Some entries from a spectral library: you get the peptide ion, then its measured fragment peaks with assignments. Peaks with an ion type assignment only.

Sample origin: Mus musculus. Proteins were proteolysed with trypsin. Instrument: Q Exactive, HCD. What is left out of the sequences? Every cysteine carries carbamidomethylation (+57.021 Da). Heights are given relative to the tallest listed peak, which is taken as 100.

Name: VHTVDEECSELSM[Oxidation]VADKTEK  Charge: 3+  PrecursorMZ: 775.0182
(1186.459, 22) (b(10))|(1168.460, 25) (b(10)-18)|(1024.493, 32) (y(9))|(970.384, 10) (b(8))|(960.493, 39) (y(9)-64)|(937.465, 9) (y(8))|(873.466, 12) (y(8)-64)|(810.356, 9) (b(7))|(792.357, 12) (b(7)-18)|(691.360, 44) (y(6))|
(681.322, 13) (b(6))|(620.321, 24) (y(5))|(505.299, 23) (y(4))|(377.202, 13) (y(3))|(338.183, 21) (b(3))|(237.134, 100) (b(2))
Confidence: 99%

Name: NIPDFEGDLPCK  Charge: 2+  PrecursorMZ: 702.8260
(1177.519, 19) (y(10))|(1080.468, 17) (y(9))|(965.443, 19) (y(8))|(818.366, 12) (y(7))|(689.328, 21) (y(6))|(661.248, 24) (internal-PDFEGD)|(517.281, 27) (y(4))|(489.199, 8) (internal-PDFE)|(404.196, 81) (y(3))|(386.185, 7) (y(3)-18)|
(360.155, 12) (internal-PDF)|(307.144, 17) (y(2))|(258.090, 19) (internal-PC)|(228.134, 10) (b(2))|(213.087, 39) (internal-PD)|(200.139, 100) (a(2))|(185.092, 19) (internal-PD-28)|(147.113, 13) (y(1))|(133.044, 7) (Imm-C(cam))|(130.086, 11) (y(1)-17)|
(129.102, 19) (y(1)-18)|(120.081, 27) (Imm-F)
Confidence: 99%

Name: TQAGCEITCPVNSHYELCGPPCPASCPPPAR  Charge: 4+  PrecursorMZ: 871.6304
(1209.549, 29) (y(11))|(1112.501, 9) (y(10))|(1089.451, 4) (b(19)(2+))|(952.467, 100) (y(9))|(855.416, 12) (y(8))|(784.377, 34) (y(7))|(697.346, 17) (y(6))|(653.806, 10) (y(12)(2+))|(647.245, 8) (b(6))|(537.315, 66) (y(5))|
(520.288, 10) (y(5)-17)|(476.735, 12) (y(9)(2+))|(440.261, 17) (y(4))|(423.234, 4) (y(4)-17)|(418.139, 5) (internal-AGCE)|(412.165, 5) (internal-CGPP)|(355.144, 7) (internal-PPC)|(343.207, 6) (y(3))|(301.151, 7) (b(3))|(269.161, 17) (y(5)(2+))|
(258.091, 6) (internal-CP)|(256.130, 5) (internal-PAS)|(230.115, 17) (b(2))|(220.634, 6) (y(4)(2+))|(175.119, 5) (y(1))|(169.097, 8) (internal-PA)|(155.081, 6) (internal-GP)|(141.102, 6) (internal-PA-28)|(133.043, 12) (Imm-C(cam))
Confidence: 99%

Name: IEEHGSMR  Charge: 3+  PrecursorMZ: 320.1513
(587.274, 24) (y(5))|(450.213, 100) (y(4))|(433.186, 7) (y(4)-17)|(432.201, 8) (y(4)-18)|(414.178, 13) (y(7)-18(2+))|(393.193, 13) (y(3))|(350.147, 10) (y(6)-17(2+))|(349.655, 8) (y(6)-18(2+))|(306.159, 5) (y(2))|(294.139, 54) (y(5)(2+))|
(289.132, 5) (y(2)-17)|(175.119, 52) (y(1))|(158.093, 11) (y(1)-17)
Confidence: 99%